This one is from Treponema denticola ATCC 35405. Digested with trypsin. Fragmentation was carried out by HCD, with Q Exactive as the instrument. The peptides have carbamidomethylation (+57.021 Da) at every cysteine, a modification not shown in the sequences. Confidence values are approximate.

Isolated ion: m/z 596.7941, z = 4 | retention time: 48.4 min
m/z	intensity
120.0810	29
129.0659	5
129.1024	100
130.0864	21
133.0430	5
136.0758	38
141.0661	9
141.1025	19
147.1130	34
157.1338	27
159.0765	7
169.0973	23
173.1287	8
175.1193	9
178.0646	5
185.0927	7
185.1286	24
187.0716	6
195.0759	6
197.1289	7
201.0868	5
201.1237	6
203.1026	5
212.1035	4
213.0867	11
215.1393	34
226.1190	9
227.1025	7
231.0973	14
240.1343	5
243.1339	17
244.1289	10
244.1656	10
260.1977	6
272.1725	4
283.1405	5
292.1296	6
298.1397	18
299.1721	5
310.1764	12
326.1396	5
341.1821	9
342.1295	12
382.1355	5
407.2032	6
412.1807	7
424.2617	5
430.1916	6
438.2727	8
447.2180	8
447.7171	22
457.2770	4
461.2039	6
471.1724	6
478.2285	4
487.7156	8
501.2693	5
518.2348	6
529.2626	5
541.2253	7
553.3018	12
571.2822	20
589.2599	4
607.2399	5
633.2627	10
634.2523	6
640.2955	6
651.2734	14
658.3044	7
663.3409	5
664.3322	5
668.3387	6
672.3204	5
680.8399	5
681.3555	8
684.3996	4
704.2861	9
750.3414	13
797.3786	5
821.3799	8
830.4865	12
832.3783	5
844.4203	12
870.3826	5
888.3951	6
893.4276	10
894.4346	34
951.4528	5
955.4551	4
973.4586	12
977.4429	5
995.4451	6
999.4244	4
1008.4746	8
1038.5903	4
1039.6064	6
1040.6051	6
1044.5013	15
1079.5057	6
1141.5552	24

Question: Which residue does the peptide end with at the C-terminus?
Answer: Lysine, i.e. K.

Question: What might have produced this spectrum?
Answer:
- IEDGKEVETEIPAEYQDKYK, 99%

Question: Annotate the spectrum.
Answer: 129.1024 [y1-18]; 130.0864 [y1-17]; 136.0758 [imm(Y)]; 147.1130 [y1]; 215.1393 [a2]; 243.1339 [b2]; 298.1397 [PAE internal]; 310.1764 [y2]; 341.1821 [y5^2+]; 430.1916 [EDGK internal]; 438.2727 [y3]; 461.2039 [PAEY internal]; 478.2285 [y7-18^2+]; 553.3018 [y4]; 571.2822 [y9^2+]; 589.2599 [PAEYQ internal]; 663.3409 [y5-18]; 664.3322 [y5-17]; 672.3204 [b6]; 681.3555 [y5]; 704.2861 [PAEYQD internal]; 844.4203 [y6]; 955.4551 [y7-18]; 973.4586 [y7]; 1044.5013 [y8]; 1141.5552 [y9]

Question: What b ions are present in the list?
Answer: b2 and b6.